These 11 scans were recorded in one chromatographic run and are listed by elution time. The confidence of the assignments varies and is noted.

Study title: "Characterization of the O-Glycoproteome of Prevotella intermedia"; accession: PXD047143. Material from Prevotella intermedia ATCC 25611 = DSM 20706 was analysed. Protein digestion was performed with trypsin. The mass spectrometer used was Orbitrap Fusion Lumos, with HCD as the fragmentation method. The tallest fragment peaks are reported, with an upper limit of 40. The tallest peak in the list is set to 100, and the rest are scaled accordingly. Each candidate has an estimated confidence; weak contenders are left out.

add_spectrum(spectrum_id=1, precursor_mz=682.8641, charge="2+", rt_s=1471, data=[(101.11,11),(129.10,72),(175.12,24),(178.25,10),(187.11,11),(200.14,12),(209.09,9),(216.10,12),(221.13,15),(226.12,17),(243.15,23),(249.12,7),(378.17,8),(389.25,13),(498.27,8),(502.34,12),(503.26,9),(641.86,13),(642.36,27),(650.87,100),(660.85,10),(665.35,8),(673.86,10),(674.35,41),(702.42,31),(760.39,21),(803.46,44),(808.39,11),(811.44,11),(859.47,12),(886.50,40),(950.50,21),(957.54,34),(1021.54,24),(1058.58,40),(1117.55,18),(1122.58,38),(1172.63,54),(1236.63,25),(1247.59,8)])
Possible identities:
1) KNTAM[Oxidation]TGE[Methyl]ITLR (confidence 90%)
Formula: C56H101N17O20S | Calculated mass: 1363.7130 Da | From protein: Lon protease (lon, A0A2M8TTH5) | Measured neutral mass: 1363.714 Da | Order taken from the database: G7-E8, T10-L11
Peak labels: 101.11 (a1), 175.12 (y1), 226.12 (b2-NH3), 243.15 (b2), 389.25 (y3), 498.27 (b5-CH4SO), 502.34 (y4), 650.87 (precursor-CH4SO++), 673.86 (precursor-H2O++), 674.35 (precursor-NH3++), 702.42 (y6), 803.46 (y7), 886.50 (y8-CH4SO), 950.50 (y8), 957.54 (y9-CH4SO), 1021.54 (y9), 1058.58 (y10-CH4SO), 1122.58 (y10), 1172.63 (y11-CH4SO), 1236.63 (y11)

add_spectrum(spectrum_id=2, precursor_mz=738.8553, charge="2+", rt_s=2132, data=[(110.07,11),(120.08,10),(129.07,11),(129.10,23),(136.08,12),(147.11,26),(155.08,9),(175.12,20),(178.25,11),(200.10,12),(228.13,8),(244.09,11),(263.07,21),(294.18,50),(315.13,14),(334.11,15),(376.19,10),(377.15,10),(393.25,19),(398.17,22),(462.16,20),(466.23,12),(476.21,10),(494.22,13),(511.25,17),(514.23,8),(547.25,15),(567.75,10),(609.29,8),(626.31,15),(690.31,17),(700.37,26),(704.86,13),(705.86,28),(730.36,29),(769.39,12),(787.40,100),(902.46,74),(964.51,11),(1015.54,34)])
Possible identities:
1) AGADM[Dioxidation]LVSGSYVFK (confidence 85%)
Formula: C65H101N15O22S | Calculated mass: 1475.6966 Da | From protein: Ribulose-phosphate 3-epimerase (rpe, A0A2D3L4B5) | Measured neutral mass: 1475.696 Da | Order taken from the database: A1-G2, M5-V7, G9-Y11
Peak labels: 120.08 (immonium F), 129.07 (b2), 129.10 (y1-H2O), 136.08 (immonium Y), 147.11 (y1), 200.10 (b3), 244.09 (int. GAD), 294.18 (y2), 315.13 (b4), 376.19 (int. M[Dioxidation]LV), 393.25 (y3), 626.31 (y5-NH3), 690.31 (b7), 700.37 (y6), 769.39 (y7-H2O), 787.40 (y7)

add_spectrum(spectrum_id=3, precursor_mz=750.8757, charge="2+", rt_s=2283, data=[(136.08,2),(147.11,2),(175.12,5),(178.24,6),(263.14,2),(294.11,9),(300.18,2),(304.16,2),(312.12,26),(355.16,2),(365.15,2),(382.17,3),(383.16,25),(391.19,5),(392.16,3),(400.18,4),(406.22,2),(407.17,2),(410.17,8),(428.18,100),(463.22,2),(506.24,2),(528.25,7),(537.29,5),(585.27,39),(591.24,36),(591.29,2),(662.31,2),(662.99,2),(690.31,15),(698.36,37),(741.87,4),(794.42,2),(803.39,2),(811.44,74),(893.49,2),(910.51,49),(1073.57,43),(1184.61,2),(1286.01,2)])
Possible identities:
1) STGAE[Dehydrated]YVILGHSER (confidence 40%)
2) ST[Dehydrated]GAEYVILGHSER (confidence 25%)
3) S[Dehydrated]TGAEYVILGHSER (confidence 25%)
Localization is not certain.
From protein: Triosephosphate isomerase (tpiA, A0A2M8TS90) | Measured neutral mass: 1499.737 Da
Peak labels, taking the likeliest candidate: 136.08 (immonium Y), 175.12 (y1), 263.14 (int. YV), 304.16 (y2), 391.19 (y3), 400.18 (a5), 406.22 (y7++), 410.17 (b5-H2O), 428.18 (b5), 528.25 (y4), 537.29 (y9++), 585.27 (y5), 591.24 (b6), 662.31 (a7), 690.31 (b7), 698.36 (y6), 741.87 (precursor-H2O++), 794.42 (y7-NH3), 803.39 (b8), 811.44 (y7), 910.51 (y8), 1073.57 (y9), 1184.61 (y10)

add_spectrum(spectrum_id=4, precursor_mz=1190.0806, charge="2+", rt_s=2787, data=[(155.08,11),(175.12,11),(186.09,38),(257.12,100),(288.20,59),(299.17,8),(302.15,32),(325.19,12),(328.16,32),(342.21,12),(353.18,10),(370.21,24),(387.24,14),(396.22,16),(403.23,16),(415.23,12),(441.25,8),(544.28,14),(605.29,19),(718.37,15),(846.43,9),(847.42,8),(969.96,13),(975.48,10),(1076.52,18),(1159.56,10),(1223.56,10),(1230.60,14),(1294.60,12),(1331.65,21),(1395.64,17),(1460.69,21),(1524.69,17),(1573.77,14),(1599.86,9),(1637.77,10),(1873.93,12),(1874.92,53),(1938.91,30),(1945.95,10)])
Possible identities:
1) ANAIAPGFIETAM[Oxidation]TQ[Deamidated]QLSDDIR (confidence 70%)
2) ANAIAPGFIETAM[Oxidation]TQQ[Deamidated]LSDDIR (confidence 30%)
Localization is not certain.
From protein: 3-oxoacyl-[acyl-carrier-protein] reductase (fabG, A0A0H5BA35) | Measured neutral mass: 2378.147 Da
Peak labels, taking the likeliest candidate: 155.08 (int. PG), 175.12 (y1), 186.09 (b2), 257.12 (b3), 288.20 (y2), 299.17 (int. NAI), 302.15 (int. PGF), 342.21 (a4), 353.18 (b4-NH3), 370.21 (b4), 403.23 (y3), 415.23 (int. PGFI), 441.25 (b5), 544.28 (int. PGFIE), 605.29 (y5), 718.37 (y6), 846.43 (y7), 969.96 (y17++), 975.48 (y8), 1076.52 (y9), 1159.56 (y10-CH4SO), 1223.56 (y10), 1230.60 (y11-CH4SO), 1294.60 (y11), 1331.65 (y12-CH4SO), 1395.64 (y12), 1460.69 (y13-CH4SO), 1524.69 (y13), 1573.77 (y14-CH4SO), 1637.77 (y14), 1874.92 (y17-CH4SO), 1938.91 (y17), 1945.95 (y18-CH4SO)

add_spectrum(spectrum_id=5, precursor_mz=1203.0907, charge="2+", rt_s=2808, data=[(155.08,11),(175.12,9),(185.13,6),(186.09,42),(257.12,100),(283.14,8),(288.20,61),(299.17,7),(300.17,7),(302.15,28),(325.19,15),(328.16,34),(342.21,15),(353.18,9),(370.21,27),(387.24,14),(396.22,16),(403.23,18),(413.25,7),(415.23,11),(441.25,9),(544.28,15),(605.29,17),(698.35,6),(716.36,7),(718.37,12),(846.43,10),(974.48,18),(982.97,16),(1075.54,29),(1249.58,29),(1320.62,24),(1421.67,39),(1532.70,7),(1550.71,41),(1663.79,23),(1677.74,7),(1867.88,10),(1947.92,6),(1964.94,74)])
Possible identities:
1) ANAIAPGFIDTAM[Carbamidomethyl]TQQLSDDIR (confidence 55%)
2) ANAIAPGFID[Carbamidomethyl]TAMTQQLSDDIR (confidence 15%)
Localization is not certain.
Measured neutral mass: 2404.167 Da
Peak labels, taking the likeliest candidate: 155.08 (int. PG), 175.12 (y1), 185.13 (int. AI), 186.09 (b2), 257.12 (b3), 288.20 (y2), 299.17 (int. NAI), 302.15 (int. PGF), 342.21 (a4), 353.18 (b4-NH3), 370.21 (b4), 403.23 (y3), 413.25 (a5), 415.23 (int. PGFI), 441.25 (b5), 605.29 (y5), 718.37 (y6), 846.43 (y7), 974.48 (y8), 982.97 (y17++), 1075.54 (y9), 1532.70 (y13-H2O), 1550.71 (y13), 1663.79 (y14), 1867.88 (y16), 1947.92 (y17-NH3), 1964.94 (y17)

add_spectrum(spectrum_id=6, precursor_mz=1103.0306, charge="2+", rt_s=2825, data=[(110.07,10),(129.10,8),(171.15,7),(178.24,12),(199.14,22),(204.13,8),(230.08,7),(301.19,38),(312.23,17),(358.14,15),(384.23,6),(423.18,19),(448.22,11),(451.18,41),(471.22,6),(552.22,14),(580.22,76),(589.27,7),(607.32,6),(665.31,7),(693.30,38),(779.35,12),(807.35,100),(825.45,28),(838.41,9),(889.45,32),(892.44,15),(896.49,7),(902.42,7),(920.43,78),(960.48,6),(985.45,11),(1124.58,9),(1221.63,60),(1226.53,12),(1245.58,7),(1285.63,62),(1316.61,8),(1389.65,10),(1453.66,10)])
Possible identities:
1) C[Pyro-carbamidomethyl]GLHEINLPPMAPGSSIM[Oxidation]PGK (confidence 70%)
Measured neutral mass: 2204.047 Da
Peak labels: 110.07 (immonium H), 129.10 (y1-H2O), 204.13 (y2), 301.19 (y3), 384.23 (y4-CH4SO), 423.18 (a4), 448.22 (y4), 451.18 (b4), 552.22 (a5), 580.22 (b5), 589.27 (int. PGSSIM[Oxidation]), 665.31 (a6), 693.30 (b6), 779.35 (a7), 807.35 (b7), 825.45 (y9-CH4SO), 889.45 (y9), 892.44 (a8), 896.49 (y10-CH4SO), 902.42 (b8-H2O), 920.43 (b8), 960.48 (y10), 1124.58 (y12-CH4SO), 1221.63 (y13-CH4SO), 1245.58 (b11), 1285.63 (y13), 1316.61 (b12), 1453.66 (b14-NH3)

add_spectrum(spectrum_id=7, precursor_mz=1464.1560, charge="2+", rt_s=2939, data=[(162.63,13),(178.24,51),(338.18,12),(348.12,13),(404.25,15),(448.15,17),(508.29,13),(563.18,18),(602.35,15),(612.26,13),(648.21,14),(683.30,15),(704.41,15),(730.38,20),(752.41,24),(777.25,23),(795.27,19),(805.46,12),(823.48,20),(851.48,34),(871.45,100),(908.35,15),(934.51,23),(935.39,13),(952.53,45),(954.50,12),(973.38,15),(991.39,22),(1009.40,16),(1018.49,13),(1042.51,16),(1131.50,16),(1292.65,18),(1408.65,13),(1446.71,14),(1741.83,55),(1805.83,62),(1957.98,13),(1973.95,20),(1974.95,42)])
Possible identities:
1) TMDC[Carbamidomethyl]TGEITLPEGIEM[Dioxidation]VM[Oxidation]PGDNVEIK (confidence 40%)
Measured neutral mass: 2926.297 Da
Peak labels: 348.12 (b3), 448.15 (int. C[Carbamidomethyl]TGE), 602.35 (y5), 612.26 (int. PGDNVE), 648.21 (b6-H2O), 777.25 (b7-H2O), 795.27 (b7), 871.45 (y8), 908.35 (b8), 991.39 (b9-H2O), 1009.40 (b9), 1018.49 (y9), 1741.83 (y16-CH4SO), 1805.83 (y16)

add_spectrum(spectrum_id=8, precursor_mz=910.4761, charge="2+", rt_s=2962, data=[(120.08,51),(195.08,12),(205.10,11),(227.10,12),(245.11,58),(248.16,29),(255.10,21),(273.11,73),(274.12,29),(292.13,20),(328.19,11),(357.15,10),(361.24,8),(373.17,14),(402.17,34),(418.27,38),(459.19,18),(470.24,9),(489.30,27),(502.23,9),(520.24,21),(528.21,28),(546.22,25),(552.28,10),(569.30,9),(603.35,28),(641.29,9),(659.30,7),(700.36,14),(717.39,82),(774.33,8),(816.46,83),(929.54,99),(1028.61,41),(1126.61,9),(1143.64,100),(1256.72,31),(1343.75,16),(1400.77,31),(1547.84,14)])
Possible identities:
1) E[Methyl]EFGSIDVLVNNAGITK (confidence 45%)
2) EE[Methyl]FGSIDVLVNNAGITK (confidence 45%)
Localization is not certain.
From protein: 3-oxoacyl-[acyl-carrier-protein] reductase (fabG, A0A2M8M3H7) | Measured neutral mass: 1818.938 Da
Peak labels, taking the likeliest candidate: 120.08 (immonium F), 205.10 (int. FG), 245.11 (a2), 248.16 (y2), 255.10 (b2-H2O), 273.11 (b2), 274.12 (int. FGS-H2O), 292.13 (int. FGS), 328.19 (int. IDV), 357.15 (int. NNAG), 361.24 (y3), 373.17 (int. GSID), 402.17 (b3-H2O), 418.27 (y4), 459.19 (b4-H2O), 489.30 (y5), 546.22 (b5-H2O), 603.35 (y6), 659.30 (b6-H2O), 700.36 (y7-NH3), 717.39 (y7), 774.33 (b7-H2O), 816.46 (y8), 929.54 (y9), 1028.61 (y10), 1126.61 (y11-NH3), 1143.64 (y11), 1256.72 (y12), 1343.75 (y13), 1400.77 (y14), 1547.84 (y15)

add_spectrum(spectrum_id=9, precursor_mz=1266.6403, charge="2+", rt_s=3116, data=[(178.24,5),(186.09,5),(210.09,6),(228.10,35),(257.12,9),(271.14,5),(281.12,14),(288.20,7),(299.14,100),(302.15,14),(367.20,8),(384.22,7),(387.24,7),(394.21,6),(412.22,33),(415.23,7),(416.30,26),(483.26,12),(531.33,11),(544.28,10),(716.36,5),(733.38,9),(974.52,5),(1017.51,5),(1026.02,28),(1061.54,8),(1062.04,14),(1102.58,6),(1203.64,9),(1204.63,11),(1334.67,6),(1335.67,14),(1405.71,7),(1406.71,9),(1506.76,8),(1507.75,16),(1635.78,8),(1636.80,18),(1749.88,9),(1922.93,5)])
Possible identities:
1) [Acetyl]-ANAIAPGFIETAMTQQLSDDIRK (confidence 90%)
Formula: C109H178N30O37S | Calculated mass: 2531.2690 Da | From protein: 3-oxoacyl-[acyl-carrier-protein] reductase (fabG, A0A0H5BA35) | Measured neutral mass: 2531.266 Da | Order taken from the database: A1-N2, P6-E10, Q16-L17, S18-D19, I21-K23
Peak labels: 186.09 (int. NA), 210.09 (b2-H2O), 228.10 (b2), 257.12 (int. QQ), 271.14 (a3), 281.12 (b3-H2O), 299.14 (b3), 302.15 (int. PGF), 384.22 (a4), 394.21 (b4-H2O), 412.22 (b4), 415.23 (int. PGFI), 416.30 (y3), 483.26 (b5), 531.33 (y4), 544.28 (int. PGFIE), 716.36 (y6-NH3), 733.38 (y6), 974.52 (y8), 1102.58 (y9), 1203.64 (y10), 1204.63 (y10 13C), 1334.67 (y11), 1405.71 (y12), 1406.71 (y12 13C), 1506.76 (y13)

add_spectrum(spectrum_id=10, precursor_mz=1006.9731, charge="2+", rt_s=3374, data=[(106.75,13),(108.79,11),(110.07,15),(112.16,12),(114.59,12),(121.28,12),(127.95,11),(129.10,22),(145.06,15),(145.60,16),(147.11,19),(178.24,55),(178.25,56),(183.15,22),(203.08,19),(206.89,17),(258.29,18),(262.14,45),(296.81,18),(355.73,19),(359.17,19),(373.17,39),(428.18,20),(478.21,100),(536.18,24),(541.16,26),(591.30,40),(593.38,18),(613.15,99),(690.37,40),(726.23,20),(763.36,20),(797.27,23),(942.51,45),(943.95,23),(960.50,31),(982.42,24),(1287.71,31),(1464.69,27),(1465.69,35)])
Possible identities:
1) AMLEDIAVLTGGVVISEDK with an iron(III) ion in place of three protons (+52.911 Da) (unlocalised) (confidence 90%)
Measured neutral mass: 2011.932 Da
Peak labels: 129.10 (y1-H2O), 147.11 (y1), 203.08 (b2), 262.14 (y2), 373.17 (y3-H2O), 478.21 (y4), 591.30 (y5), 613.15 (b5), 690.37 (y6), 726.23 (b6), 797.27 (b7), 1287.71 (y13)

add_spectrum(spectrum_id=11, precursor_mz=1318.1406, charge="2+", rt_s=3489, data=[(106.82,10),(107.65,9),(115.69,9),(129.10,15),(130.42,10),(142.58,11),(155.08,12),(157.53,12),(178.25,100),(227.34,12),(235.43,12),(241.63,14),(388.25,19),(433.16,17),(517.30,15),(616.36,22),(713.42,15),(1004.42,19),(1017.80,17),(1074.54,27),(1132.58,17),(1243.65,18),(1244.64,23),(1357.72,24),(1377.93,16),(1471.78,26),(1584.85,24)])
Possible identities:
1) ASMPGMM[Oxidation]DTILNLGLN[Deamidated]DEVVEGLAK (confidence 30%)
2) ASMPGM[Oxidation]MDTILNLGLN[Deamidated]DEVVEGLAK (confidence 25%)
3) ASM[Oxidation]PGMMDTILNLGLN[Deamidated]DEVVEGLAK (confidence 20%)
4) ASMP[Oxidation]GMMDTILNLGLN[Deamidated]DEVVEGLAK (confidence 10%)
Localization is not certain.
Measured neutral mass: 2634.267 Da
Peak labels, taking the likeliest candidate: 129.10 (y1-H2O), 388.25 (y4), 433.16 (int. PGMM[Oxidation]), 517.30 (y5), 616.36 (y6), 1074.54 (y10), 1244.64 (y12), 1357.72 (y13), 1471.78 (y14), 1584.85 (y15)